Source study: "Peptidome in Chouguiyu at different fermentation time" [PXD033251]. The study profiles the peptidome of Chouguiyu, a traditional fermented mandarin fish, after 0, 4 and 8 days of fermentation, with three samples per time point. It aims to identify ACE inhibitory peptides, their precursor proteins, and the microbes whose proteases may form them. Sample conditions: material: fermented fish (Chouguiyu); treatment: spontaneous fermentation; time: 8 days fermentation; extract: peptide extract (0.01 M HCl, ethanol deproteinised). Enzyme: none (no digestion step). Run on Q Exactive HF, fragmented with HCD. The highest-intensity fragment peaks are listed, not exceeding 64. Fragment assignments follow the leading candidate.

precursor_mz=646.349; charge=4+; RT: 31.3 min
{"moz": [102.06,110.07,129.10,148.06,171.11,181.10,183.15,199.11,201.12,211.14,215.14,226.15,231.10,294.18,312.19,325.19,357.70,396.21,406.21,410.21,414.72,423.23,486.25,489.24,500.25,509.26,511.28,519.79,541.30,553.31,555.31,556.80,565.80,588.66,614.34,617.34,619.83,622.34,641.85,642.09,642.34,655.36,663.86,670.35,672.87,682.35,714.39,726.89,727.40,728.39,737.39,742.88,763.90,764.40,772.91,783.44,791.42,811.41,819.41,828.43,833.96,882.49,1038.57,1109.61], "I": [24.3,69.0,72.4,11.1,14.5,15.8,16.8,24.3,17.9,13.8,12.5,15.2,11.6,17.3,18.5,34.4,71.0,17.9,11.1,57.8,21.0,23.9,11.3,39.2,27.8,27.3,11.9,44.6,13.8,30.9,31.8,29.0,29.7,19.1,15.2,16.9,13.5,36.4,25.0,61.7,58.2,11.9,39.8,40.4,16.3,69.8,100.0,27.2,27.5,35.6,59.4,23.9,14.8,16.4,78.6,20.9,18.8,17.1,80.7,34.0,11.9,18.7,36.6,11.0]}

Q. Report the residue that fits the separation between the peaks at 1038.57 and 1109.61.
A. Peak-to-peak difference 71.04; matches alanine (A), residue mass 71.04.

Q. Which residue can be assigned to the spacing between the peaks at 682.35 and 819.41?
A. The observed gap, 137.06, agrees with the residue mass of histidine (H), 137.06.

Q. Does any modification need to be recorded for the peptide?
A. None to report.

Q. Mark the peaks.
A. 714.39 -> y6, 819.41 -> b7, 772.91 -> b14(2+), 357.70 -> y6(2+), 682.35 -> b6, 110.07 -> imm. H, 642.09 -> precursor-NH3(4+), 737.39 -> b13(2+), 642.34 -> precursor-NH3(4+) isotope, 410.21 -> b7(2+), 519.79 -> y9(2+), 670.35 -> y12(2+), 663.86 -> b12-H2O(2+), 489.24 -> y4, 1038.57 -> y9, 622.34 -> b11(2+), 728.39 -> b13-H2O(2+), 325.19 -> int PLN, 828.43 -> y7, 555.31 -> y10(2+), 553.31 -> b5, 565.80 -> b10(2+), 556.80 -> b10-H2O(2+), 500.25 -> b9-H2O(2+), 727.40 -> y13(2+) isotope, 509.26 -> b9(2+), 726.89 -> y13(2+), 641.85 -> precursor-H2O(4+), 199.11 -> int PT, 102.06 -> imm. E, 414.72 -> y7(2+), 783.44 -> y14(2+), 588.66 -> y16(3+), 791.42 -> a7, 882.49 -> y16(2+), 312.19 -> int PTL, 294.18 -> int PTL-H2O, 811.41 -> y7-NH3, 617.34 -> y5, 183.15 -> int PL-CO, 764.40 -> b14-H2O(2+) isotope, 672.87 -> b12(2+), 181.10 -> int PT-H2O, 226.15 -> int PK, 763.90 -> b14-H2O(2+), 171.11 -> int VA, 211.14 -> int PL, 619.83 -> y11(2+), 215.14 -> int TL, 511.28 -> y9-NH3(2+), 655.36 -> int PTLLTE, 833.96 -> y15(2+), 231.10 -> int TE, 406.21 -> y7-NH3(2+), 148.06 -> y1, 1109.61 -> y10

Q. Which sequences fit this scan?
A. RVAPEEHPTLLTEAPLNPKANRE (high)

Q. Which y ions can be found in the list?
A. y1, y4, y5, y6, y7, y9, y10, y11, y12, y13, y14, y15 and y16.